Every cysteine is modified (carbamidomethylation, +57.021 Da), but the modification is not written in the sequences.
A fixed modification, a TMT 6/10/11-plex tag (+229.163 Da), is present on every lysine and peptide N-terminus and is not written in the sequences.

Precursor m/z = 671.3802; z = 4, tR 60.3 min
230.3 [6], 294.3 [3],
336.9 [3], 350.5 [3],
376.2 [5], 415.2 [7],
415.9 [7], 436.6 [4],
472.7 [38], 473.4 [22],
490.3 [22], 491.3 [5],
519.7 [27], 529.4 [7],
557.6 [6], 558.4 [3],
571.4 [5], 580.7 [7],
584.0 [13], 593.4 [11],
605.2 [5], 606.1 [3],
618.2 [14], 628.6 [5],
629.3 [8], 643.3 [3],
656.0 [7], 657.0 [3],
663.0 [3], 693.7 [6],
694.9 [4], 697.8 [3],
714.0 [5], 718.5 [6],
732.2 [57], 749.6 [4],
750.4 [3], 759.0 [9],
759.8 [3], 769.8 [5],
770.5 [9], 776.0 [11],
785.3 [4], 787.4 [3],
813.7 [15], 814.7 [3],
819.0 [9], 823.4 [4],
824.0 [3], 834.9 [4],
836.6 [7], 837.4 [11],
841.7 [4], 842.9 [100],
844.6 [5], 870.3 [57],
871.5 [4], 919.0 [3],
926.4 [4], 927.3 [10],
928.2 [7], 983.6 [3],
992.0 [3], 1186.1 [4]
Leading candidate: KIEDLGAAMEEALILDNK with a sodium ion in place of a proton (+21.982 Da); the site is not settled (confidence 90%)
Protein: Spectrin alpha chain, non-erythrocytic 1 (SPTAN1, Q13813); Residues: 2264-2281
What each peak is:
230.3 [6] "unassigned", 294.3 [3] "unassigned",
336.9 [3] "unassigned", 350.5 [3] "unassigned",
376.2 [5] "y1", 415.2 [7] "unassigned",
415.9 [7] "unassigned", 436.6 [4] "unassigned",
472.7 [38] "b4++ or y6++", 473.4 [22] "unassigned",
490.3 [22] "y2", 491.3 [5] "y2 M+1",
519.7 [27] "unassigned", 529.4 [7] "unassigned",
557.6 [6] "unassigned", 558.4 [3] "unassigned",
571.4 [5] "unassigned", 580.7 [7] "unassigned",
584.0 [13] "y8++", 593.4 [11] "b7++",
605.2 [5] "y3", 606.1 [3] "unassigned",
618.2 [14] "unassigned", 628.6 [5] "unassigned",
629.3 [8] "unassigned", 643.3 [3] "unassigned",
656.0 [7] "unassigned", 657.0 [3] "unassigned",
663.0 [3] "unassigned", 693.7 [6] "unassigned",
694.9 [4] "unassigned", 697.8 [3] "unassigned",
714.0 [5] "y10++", 718.5 [6] "y4",
732.2 [57] "unassigned", 749.6 [4] "y11++",
750.4 [3] "unassigned", 759.0 [9] "b10++",
759.8 [3] "unassigned", 769.8 [5] "unassigned",
770.5 [9] "unassigned", 776.0 [11] "y12-H2O++",
785.3 [4] "unassigned", 787.4 [3] "unassigned",
813.7 [15] "y13++", 814.7 [3] "unassigned",
819.0 [9] "unassigned", 823.4 [4] "unassigned",
824.0 [3] "unassigned", 834.9 [4] "unassigned",
836.6 [7] "unassigned", 837.4 [11] "unassigned",
841.7 [4] "unassigned", 842.9 [100] "unassigned",
844.6 [5] "unassigned", 870.3 [57] "y14++ or b12++",
871.5 [4] "unassigned", 919.0 [3] "unassigned",
926.4 [4] "unassigned", 927.3 [10] "unassigned",
928.2 [7] "unassigned", 983.6 [3] "unassigned",
992.0 [3] "y16++", 1186.1 [4] "unassigned"

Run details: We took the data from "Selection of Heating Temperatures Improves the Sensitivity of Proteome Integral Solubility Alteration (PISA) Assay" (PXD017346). Taxonomy: Homo sapiens. Sample details: material: cell line lysate. The enzyme used for digestion was trypsin. Mass spectrometer Orbitrap Fusion, fragmentation CID. Fragment m/z values are accurate only to about 0.5.